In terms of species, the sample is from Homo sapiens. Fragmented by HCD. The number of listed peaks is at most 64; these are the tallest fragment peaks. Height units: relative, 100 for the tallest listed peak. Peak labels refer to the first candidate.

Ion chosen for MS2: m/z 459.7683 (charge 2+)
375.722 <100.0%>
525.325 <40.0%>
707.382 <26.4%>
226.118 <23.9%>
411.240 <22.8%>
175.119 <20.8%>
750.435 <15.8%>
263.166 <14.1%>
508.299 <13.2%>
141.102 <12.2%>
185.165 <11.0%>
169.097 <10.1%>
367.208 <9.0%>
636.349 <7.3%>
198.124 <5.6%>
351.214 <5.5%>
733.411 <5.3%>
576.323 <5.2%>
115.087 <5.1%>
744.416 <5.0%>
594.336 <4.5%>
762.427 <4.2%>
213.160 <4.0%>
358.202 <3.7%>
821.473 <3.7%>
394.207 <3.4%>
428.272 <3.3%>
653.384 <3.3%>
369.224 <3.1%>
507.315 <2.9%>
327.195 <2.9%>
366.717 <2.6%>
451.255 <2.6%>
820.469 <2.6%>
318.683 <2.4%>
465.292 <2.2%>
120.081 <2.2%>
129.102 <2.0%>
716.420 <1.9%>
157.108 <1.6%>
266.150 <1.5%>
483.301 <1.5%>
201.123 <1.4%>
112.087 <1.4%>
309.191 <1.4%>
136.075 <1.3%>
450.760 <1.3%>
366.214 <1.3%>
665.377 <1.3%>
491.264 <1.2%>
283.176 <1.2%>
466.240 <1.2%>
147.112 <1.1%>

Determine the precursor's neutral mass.
917.522 Da, from (m/z − 1.00728) × 2.

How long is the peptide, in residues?
Its length is 8 residues.

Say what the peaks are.
175.119 y1 +R, 428.272 y3 +PR, 525.325 y4 +P, 263.166 y4^2, 653.384 y5 +Q, 327.195 y5^2, 750.435 y6 +P, 375.722 y6^2, 821.473 y7 +A, 411.240 y7^2, 169.097 b2 +PA, 266.150 b3 +P, 394.207 b4 +Q, 491.264 b5 +P, 744.416 b7 +PR, 157.108 y1-18, 507.315 y4-18, 508.299 y4-17, 318.683 y5-17^2, 733.411 y6-17, 367.208 y6-17^2, 141.102 a2, 366.214 a4, 716.420 a7, 450.760 prec-18^2, 451.255 prec-17^2, 198.124 internal PQ-28, 226.118 internal PQ, 351.214 internal PPR, 576.323 internal PQPPR, 112.087 immonium R-17

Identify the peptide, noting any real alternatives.
PAPQPPRR
Assignment confidence: firm

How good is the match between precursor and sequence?
The calculated m/z equals 459.7670; accordingly, the error equals +2.7 ppm.

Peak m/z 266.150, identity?
That's b3 at m/z 266.150, in other words the first 3 residues (PAP), charge 1+.

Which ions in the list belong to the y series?
y1, y3, y4, y5, y6 and y7.